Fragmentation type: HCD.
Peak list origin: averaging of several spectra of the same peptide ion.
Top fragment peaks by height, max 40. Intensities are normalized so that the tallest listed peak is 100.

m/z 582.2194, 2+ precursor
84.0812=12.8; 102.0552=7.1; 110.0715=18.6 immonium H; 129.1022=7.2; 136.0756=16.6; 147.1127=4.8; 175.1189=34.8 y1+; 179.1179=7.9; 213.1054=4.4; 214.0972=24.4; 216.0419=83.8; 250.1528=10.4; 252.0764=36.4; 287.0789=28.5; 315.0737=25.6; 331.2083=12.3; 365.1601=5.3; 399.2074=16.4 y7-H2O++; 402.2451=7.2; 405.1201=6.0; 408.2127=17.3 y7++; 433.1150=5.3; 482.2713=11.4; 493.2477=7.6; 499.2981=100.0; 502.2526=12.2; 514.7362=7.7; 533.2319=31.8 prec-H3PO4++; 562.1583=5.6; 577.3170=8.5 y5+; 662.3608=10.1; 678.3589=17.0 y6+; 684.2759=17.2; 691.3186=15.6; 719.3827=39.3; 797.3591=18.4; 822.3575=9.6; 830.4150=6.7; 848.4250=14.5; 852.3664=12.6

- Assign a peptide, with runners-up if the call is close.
  1. T[Phospho]S[Phospho]HTSIMAR (highly likely)